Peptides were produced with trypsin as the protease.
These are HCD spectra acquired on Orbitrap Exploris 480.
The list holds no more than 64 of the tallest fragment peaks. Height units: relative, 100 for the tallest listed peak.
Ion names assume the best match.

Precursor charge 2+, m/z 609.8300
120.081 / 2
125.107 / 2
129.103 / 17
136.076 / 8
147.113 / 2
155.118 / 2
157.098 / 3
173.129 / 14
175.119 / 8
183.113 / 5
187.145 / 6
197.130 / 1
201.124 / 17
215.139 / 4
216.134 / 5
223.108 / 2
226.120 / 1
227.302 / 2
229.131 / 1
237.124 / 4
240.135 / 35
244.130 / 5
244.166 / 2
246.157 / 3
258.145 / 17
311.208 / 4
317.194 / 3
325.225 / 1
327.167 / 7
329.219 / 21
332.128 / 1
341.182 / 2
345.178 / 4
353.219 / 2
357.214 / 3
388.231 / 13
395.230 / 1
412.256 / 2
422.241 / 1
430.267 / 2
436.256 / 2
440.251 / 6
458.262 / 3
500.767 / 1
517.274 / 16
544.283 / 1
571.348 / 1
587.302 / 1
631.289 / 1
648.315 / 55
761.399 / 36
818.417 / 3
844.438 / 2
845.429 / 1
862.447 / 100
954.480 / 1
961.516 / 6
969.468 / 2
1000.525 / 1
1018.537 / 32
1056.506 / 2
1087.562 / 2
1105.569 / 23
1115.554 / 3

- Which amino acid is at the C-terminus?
  It is arginine (R).

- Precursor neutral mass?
  1217.645 Da, calculated as (m/z − 1.00728) × 2.

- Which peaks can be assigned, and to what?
  internal GV-28 at 129.10 | internal GV at 157.10 | a2 at 173.13 | y1 at 175.12 | b2-18 at 183.11 | internal TI-28 at 187.15 | internal TI-18 at 197.13 | b2 at 201.12 | internal TI at 215.14 | internal SGV-18 at 226.12 | y2-17 at 229.13 | b3-18 at 240.14 | internal SGV at 244.13 | y2 at 246.16 | b3 at 258.15 | y3 at 317.19 | a4 at 329.22 | internal MEA at 332.13 | internal SGVT at 345.18 | b4 at 357.21 | y4 at 388.23 | a5 at 430.27 | b5-18 at 440.25 | b5 at 458.26 | y10-18^2+ at 500.77 | y5 at 517.27 | y11-18^2+ at 544.28 | b6 at 571.35 | y6-17 at 631.29 | y6 at 648.32 | y7 at 761.40 | y8-18 at 844.44 | y8 at 862.45 | y9 at 961.52 | y10-18 at 1000.53 | y10 at 1018.54 | y11-18 at 1087.56 | y11 at 1105.57

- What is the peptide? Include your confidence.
  LSGVTIMEAAAR [firm, 99%]

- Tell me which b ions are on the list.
  b2, b3, b4, b5 and b6.

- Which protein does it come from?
  Methylcrotonoyl-CoA carboxylase subunit alpha, mitochondrial (MCCA, Q42523), residues 97 to 108; it is shared, with other genes numbering 2.